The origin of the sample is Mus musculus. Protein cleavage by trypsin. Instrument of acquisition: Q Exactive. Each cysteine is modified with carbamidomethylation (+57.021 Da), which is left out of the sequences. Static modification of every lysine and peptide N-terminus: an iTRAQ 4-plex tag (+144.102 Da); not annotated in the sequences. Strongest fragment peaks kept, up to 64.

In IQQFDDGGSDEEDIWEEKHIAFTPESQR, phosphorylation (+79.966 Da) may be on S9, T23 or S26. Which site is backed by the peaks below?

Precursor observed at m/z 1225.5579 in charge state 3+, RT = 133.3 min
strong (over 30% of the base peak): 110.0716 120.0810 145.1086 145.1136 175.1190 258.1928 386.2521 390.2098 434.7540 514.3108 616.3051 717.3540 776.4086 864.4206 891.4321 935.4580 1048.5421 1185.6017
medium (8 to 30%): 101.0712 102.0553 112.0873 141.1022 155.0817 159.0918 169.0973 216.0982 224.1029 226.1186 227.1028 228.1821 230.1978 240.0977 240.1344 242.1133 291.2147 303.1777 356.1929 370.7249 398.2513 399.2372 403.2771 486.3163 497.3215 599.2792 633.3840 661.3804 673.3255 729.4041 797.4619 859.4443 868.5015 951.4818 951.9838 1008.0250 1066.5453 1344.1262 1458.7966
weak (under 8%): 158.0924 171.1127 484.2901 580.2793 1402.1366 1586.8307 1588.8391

IQQFDDGGS[+79.9663]DEEDIWEEKHIAFTPESQR, with S9 as the site. Supporting ion data: y6+ at 717.3540, y8+ at 935.4580 and y10+ at 1185.6017. Fit: S9, not T23. Judged by y3+ at 390.2098, y5+ at 616.3051 and y8+ at 935.4580, the fit is to S9 and not to S26.

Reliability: 99%
Peak annotations: 101.07 = imm Q; 102.06 = imm E; 110.07 = imm H; 112.09 = imm R-NH3; 120.08 = imm F; 145.11 = intact tag; 158.09 = y1-NH3+; 159.09 = imm W; 175.12 = y1+; 216.10 = internal-SQ; 227.10 = internal-PE; 230.20 = a1+; 258.19 = b1+; 303.18 = y2+; 386.25 = b2+; 390.21 = y3+; 486.32 = a3+; 514.31 = b3+; 599.28 = y5-NH3+; 616.31 = y5+; 633.38 = a4+; 661.38 = b4+; 717.35 = y6+; 729.40 = y11++; 776.41 = b5+; 864.42 = y7+; 891.43 = b6+; 935.46 = y8+; 951.48 = y14++; 951.98 = y14++ isotope; 1008.03 = y15++; 1048.54 = y9+; 1185.60 = y10+; 1586.83 = y12+